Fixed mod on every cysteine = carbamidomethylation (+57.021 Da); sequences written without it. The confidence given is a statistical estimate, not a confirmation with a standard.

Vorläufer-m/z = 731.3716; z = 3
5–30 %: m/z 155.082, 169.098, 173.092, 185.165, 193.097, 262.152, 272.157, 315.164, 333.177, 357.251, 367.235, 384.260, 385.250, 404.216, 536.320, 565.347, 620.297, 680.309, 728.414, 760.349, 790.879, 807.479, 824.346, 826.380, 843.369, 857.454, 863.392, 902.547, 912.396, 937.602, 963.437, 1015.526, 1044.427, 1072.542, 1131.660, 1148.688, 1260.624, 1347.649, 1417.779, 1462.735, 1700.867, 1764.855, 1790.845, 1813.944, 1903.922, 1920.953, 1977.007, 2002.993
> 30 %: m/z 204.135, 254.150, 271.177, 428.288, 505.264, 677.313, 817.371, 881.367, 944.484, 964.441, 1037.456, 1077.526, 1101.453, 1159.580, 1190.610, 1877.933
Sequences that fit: {"ATVILAHTIK[Carbamyl]GYGM[Oxidation]GDTAEGK": 0.90}
Modifications: carbamylation on K10 and oxidation on M14; Formula: C94H154N26O32S; Mass error: -0.6 ppm; Matched intensity: 46%; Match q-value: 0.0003; Protein match: Pyruvate dehydrogenase E1 component (aceE, A0A330GE00); Residues: 384-404; Protein's organism: Enterobacter cloacae; Observed mass: 2191.093 Da
Ions assigned:
y2 204.14
y3 333.18
y4 404.22
y5 505.26
y6 620.30
y7 677.31
y8 824.35
y9 881.37
y10 1044.43
y11 1101.45
y18 1920.95
b2 173.09
b3 272.16
b4 385.25
b8 807.48
b11 1148.69
y3-H2O 315.16
y8-CH4SO 760.35
y9-CH4SO 817.37
y11-CH4SO 1037.46
y17-NH3 1790.85
y18-NH3 1903.92
y19-NH3 2002.99
b2-H2O 155.08
b3-H2O 254.15
b4-H2O 367.24
b9-H2O 902.55
b11-NH3 1131.66
a4 357.25

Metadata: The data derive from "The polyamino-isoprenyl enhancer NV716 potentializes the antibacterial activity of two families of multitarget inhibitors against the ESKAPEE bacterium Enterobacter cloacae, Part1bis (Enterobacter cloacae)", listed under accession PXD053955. The sample is from Enterobacter cloacae. Recorded for this sample: strain: ATCC 23355; material: cell lysate; extract: streptavidin enrichment of click-labelled proteins. Proteins were cut into peptides with trypsin. The instrument was Q Exactive Plus. Where isotope peaks gave a fragment's charge, it was converted to its singly charged m/z.